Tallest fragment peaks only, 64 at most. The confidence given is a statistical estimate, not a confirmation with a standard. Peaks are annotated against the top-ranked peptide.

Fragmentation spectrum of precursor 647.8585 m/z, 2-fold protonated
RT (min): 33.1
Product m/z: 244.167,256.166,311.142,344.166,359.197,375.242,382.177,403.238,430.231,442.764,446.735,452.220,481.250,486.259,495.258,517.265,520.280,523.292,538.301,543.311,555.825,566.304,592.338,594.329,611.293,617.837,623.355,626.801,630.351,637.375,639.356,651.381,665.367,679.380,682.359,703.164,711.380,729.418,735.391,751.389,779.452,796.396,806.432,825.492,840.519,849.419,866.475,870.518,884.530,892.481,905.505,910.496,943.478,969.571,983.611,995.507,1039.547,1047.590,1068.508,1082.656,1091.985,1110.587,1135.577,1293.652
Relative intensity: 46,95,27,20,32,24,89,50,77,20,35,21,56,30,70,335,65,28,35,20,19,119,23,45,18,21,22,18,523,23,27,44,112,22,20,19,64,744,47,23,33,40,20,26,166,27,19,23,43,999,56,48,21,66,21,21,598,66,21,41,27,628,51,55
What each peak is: y2 = 244.17, y3 = 359.20, y4 = 430.23, y5 = 517.27, y6 = 630.35, y7 = 729.42, y8 = 892.48, y9 = 1039.55, y9++ = 520.28, y10 = 1110.59, b3 = 256.17, b4 = 403.24, b5 = 566.30, b6 = 665.37, a4 = 375.24, a6 = 637.38, precursor-NH3++ = 639.36, int. FY = 311.14, int. AFY = 382.18, int. AFYV = 481.25, int. FYVL = 523.29
Rank 1: ALAFYVLSADPK
How sure: very high, 99%
Close rivals: -
Monoisotopic mass: 1293.6969 Da; Matched intensity: 75%; Cleavages seen: 9 of 11; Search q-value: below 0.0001; Residues whose order the peaks leave open: A1-L2, P11-K12

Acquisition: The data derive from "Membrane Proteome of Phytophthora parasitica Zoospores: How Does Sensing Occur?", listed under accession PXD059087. The sample derives from Phytophthora nicotianae. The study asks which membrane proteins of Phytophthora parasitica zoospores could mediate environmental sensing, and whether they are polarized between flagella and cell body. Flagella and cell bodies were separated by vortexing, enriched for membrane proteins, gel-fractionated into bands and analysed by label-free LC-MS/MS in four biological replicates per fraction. Sample details: material: zoospore flagella membrane fraction; time: zoospore stage; medium: V8 liquid medium, then 2% water agar for 7 days, zoospores released in water; extract: membrane-enriched (Mem-PER), SDS-PAGE gel band in-gel tryptic digest. The peptides come from proteins digested with trypsin. Measurements were performed with timsTOF Pro as the instrument.